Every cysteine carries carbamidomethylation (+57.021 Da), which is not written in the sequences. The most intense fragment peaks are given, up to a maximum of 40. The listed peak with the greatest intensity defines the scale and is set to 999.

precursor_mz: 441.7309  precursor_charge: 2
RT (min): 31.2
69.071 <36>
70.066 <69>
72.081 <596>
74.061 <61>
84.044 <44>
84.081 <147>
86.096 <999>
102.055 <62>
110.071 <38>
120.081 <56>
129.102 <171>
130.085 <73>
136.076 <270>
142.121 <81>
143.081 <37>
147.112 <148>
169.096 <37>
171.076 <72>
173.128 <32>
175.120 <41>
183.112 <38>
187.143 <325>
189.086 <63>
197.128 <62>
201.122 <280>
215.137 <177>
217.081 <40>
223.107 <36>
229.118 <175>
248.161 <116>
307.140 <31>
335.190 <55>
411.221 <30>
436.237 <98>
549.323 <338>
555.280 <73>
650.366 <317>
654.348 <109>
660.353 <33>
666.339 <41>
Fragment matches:
147.112,y1
248.161,y2
411.221,y3
555.280,y5
654.348,y6
229.118,b2
129.102,y1-H2O
130.085,y1-NH3
201.122,a2
72.081,imm V
74.061,imm T
84.044,imm E-H2O
84.081,imm K-NH3
102.055,imm E
136.076,imm Y
Peptide call: VEVGSYTK, probability 99%
Modified residues: none
Chemical formula: C39H63N9O14
Share of listed intensity explained: 43%
From protein: 3-methyl-2-oxobutanoate hydroxymethyltransferase (ECM31, P38122)
Location: 138-145

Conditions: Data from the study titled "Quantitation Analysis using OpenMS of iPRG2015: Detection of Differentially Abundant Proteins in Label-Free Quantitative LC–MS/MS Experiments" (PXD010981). The sample comes from Saccharomyces cerevisiae. The sample was digested using trypsin. Precursors were fragmented using HCD; instrument: Q Exactive.